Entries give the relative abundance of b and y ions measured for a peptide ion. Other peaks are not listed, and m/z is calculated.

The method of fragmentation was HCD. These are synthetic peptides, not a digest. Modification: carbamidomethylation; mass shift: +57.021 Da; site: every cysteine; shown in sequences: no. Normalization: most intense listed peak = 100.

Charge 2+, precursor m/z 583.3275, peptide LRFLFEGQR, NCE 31
175.119	36 (y1)
270.192	14 (b2)
303.178	6 (y2)
360.199	48 (y3)
489.242	17 (y4)
526.785	32 (y8^2+)
530.345	16 (b4)
636.310	37 (y5)
677.413	22 (b5)
749.394	29 (y6)
806.456	51 (b6)
863.477	18 (b7)
896.462	100 (y7)
991.536	28 (b8)

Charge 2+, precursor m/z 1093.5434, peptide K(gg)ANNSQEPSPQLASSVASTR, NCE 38
175.119	6 (y1)
276.167	3 (y2)
314.182	7 (b2)
363.199	6 (y3)
428.225	6 (b3)
434.236	8 (y4)
533.304	5 (y5)
542.268	2 (b4)
620.336	8 (y6)
629.300	3 (b5)
707.368	15 (y7)
778.405	15 (y8)
779.397	4 (y15^2+)
886.401	3 (b7)
891.489	9 (y9)
1019.548	3 (y10)
1116.601	32 (y11)
1203.633	8 (y12)
1300.686	100 (y13)
1429.728	16 (y14)
1557.787	6 (y15)
1644.819	5 (y16)

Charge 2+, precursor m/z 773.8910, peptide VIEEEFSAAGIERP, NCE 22
116.071	16 (y1)
213.160	58 (b2)
272.172	27 (y2)
342.202	28 (b3)
401.214	44 (y3)
471.245	19 (b4)
514.298	17 (y4)
571.320	89 (y5)
600.288	38 (b5)
603.293	4 (y11^2+)
642.357	69 (y6)
667.815	28 (y12^2+)
713.394	51 (y7)
716.359	100 (b13^2+)
724.357	8 (y13^2+)
747.356	28 (b6)
800.426	80 (y8)
834.388	12 (b7)
905.425	16 (b8)
947.495	74 (y9)
976.462	25 (b9)
1033.484	11 (b10)
1076.537	39 (y10)
1146.568	11 (b11)
1205.580	35 (y11)
1275.610	8 (b12)
1334.622	47 (y12)
1431.711	8 (b13)

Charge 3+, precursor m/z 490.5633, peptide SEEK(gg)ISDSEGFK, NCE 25
147.113	4 (y1)
217.082	43 (b2)
284.142	3 (y5^2+)
294.181	2 (y2)
294.635	8 (b4^2+)
341.656	2 (y6^2+)
346.124	7 (b3)
351.203	11 (y3)
385.172	11 (y7^2+)
394.693	6 (b6^2+)
441.714	3 (y8^2+)
452.206	2 (b7^2+)
480.245	9 (y4)
562.783	14 (y9^2+)
567.277	35 (y5)
588.262	28 (b4)
627.304	26 (y10^2+)
682.304	44 (y6)
691.825	2 (y11^2+)
701.346	12 (b5)
769.336	100 (y7)
788.378	2 (b6)
882.420	15 (y8)
903.405	2 (b7)

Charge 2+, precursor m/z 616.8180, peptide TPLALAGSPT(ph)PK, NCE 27
147.113	19 (y1)
199.108	32 (b2)
244.166	39 (y2)
312.192	44 (b3)
383.229	66 (b4)
425.707	5 (y8^2+)
496.313	32 (b5)
517.768	8 (y10^2+)
522.232	13 (y4)
566.294	49 (y11^2+)
567.350	17 (b6)
609.264	12 (y5)
666.286	67 (y6)
711.404	7 (b8)
737.323	94 (y7)
850.407	100 (y8)
921.444	78 (y9)
989.470	6 (b10)
1034.528	45 (y10)

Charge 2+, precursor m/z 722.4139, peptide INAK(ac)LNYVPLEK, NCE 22
147.113	14 (y1)
228.134	17 (b2)
299.171	10 (b3)
469.277	21 (b4)
486.292	100 (y4)
573.332	4 (y9^2+)
582.361	15 (b5)
585.361	18 (y5)
608.850	24 (y10^2+)
665.872	3 (y11^2+)
696.404	5 (b6)
748.424	8 (y6)
859.467	8 (b7)
862.467	37 (y7)
958.536	36 (b8)
975.551	34 (y8)
1145.656	14 (y9)
1216.694	20 (y10)

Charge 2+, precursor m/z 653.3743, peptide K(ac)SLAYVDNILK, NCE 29
147.113	10 (y1)
258.145	61 (b2)
260.197	14 (y2)
371.229	62 (b3)
373.281	4 (y3)
432.745	1 (y7^2+)
442.266	22 (b4)
487.324	16 (y4)
602.351	23 (y5)
701.419	42 (y6)
704.398	3 (b6)
819.425	3 (b7)
864.483	93 (y7)
933.468	5 (b8)
935.520	100 (y8)
1046.552	5 (b9)
1048.604	89 (y9)
1135.636	51 (y10)
1159.636	2 (b10)

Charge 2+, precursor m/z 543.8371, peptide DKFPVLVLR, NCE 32
175.119	5 (y1)
244.129	23 (b2)
288.203	2 (y2)
348.742	9 (y6^2+)
387.271	2 (y3)
391.198	28 (b3)
422.276	4 (y7^2+)
486.324	1 (y8^2+)
500.355	5 (y4)
599.424	5 (y5)
696.477	100 (y6)
843.545	27 (y7)

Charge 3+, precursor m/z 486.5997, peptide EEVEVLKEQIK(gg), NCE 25
259.092	29 (b2)
261.156	100 (y1)
358.161	8 (b3)
374.240	34 (y2)
380.222	17 (y5^2+)
436.764	49 (y6^2+)
486.298	59 (y7^2+)
487.203	3 (b4)
550.819	39 (y8^2+)
586.272	4 (b5)
600.353	24 (y9^2+)
631.341	9 (y4)
759.436	29 (y5)
872.520	25 (y6)
971.588	7 (y7)
1084.552	4 (b9)

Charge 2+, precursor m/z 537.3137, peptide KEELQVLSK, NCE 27
147.113	22 (y1)
234.145	60 (y2)
258.145	8 (b2)
314.669	3 (b5^2+)
347.229	24 (y3)
364.203	2 (b6^2+)
387.187	7 (b3)
420.745	1 (b7^2+)
446.297	16 (y4)
464.261	4 (b8^2+)
500.271	5 (b4)
574.356	15 (y5)
628.330	10 (b5)
687.440	20 (y6)
727.398	26 (b6)
816.483	65 (y7)
840.483	32 (b7)
927.515	19 (b8)
945.525	100 (y8)

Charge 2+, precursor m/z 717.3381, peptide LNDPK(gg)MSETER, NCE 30
175.119	3 (y1)
228.134	6 (b2)
304.162	2 (y2)
343.161	9 (b3)
405.209	4 (y3)
497.735	3 (y7^2+)
534.252	2 (y4)
546.261	100 (y8^2+)
603.775	18 (y9^2+)
621.284	17 (y5)
660.796	8 (y10^2+)
682.352	2 (b5)
752.324	22 (y6)
994.462	5 (y7)
1091.515	31 (y8)
1206.542	11 (y9)